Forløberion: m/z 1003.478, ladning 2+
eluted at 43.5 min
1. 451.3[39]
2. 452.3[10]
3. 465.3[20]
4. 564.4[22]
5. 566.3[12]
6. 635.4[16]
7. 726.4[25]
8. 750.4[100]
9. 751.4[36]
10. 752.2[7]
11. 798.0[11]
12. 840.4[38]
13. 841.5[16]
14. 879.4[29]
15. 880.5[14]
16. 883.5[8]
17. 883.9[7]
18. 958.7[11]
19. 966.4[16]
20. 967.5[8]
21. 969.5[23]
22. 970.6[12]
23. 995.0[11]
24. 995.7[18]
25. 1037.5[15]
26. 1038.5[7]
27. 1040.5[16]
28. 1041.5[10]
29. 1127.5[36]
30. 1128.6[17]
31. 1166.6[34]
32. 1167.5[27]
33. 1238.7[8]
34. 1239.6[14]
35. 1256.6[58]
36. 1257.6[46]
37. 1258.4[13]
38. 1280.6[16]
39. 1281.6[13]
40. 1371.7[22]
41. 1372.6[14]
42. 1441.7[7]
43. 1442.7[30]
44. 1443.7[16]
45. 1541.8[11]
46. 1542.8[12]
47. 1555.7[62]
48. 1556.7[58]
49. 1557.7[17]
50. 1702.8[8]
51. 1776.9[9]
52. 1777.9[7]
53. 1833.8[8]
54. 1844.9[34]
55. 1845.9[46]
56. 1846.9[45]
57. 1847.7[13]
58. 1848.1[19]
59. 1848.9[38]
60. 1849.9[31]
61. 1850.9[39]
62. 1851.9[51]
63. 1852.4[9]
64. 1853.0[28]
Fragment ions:
451.3,y1
452.3,y1 13C
465.3,b1
564.4,b2
566.3,y2
635.4,b3
726.4,y3
750.4,b4
751.4,b4 13C
840.4,y4
841.5,y4 13C
879.4,b5
880.5,b5 13C
966.4,b6
967.5,b6 13C
969.5,y5
970.6,y5 13C
1037.5,b7
1038.5,b7 13C
1040.5,y6
1041.5,y6 13C
1127.5,y7
1128.6,y7 13C
1166.6,b8
1167.5,b8 13C
1238.7,y8-18
1239.6,y8-17
1256.6,y8
1257.6,y8 13C
1280.6,b9
1281.6,b9 13C
1371.7,y9
1372.6,y9 13C
1442.7,y10
1443.7,y10 13C
1541.8,y11
1542.8,y11 13C
1555.7,b11
1556.7,b11 13C
Top candidate: (+304.21)-C(+57.02)VADESAENC(+57.02)DK(+304.21) [secure]
Formula: C68[13C]14H134N18[15N]4O31S2
Intensity explained: 66%
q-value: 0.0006
Observed mass: 2004.941 Da
Peptide ends: one end was not made by the enzyme

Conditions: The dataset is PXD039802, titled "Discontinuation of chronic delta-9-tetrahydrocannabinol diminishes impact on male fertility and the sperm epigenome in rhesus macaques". The material is from Macaca mulatta. Cleavage enzyme: trypsin. What were the spectra measured on? Orbitrap Fusion. Fragments were measured at unit resolution, so match them within 0.5 m/z.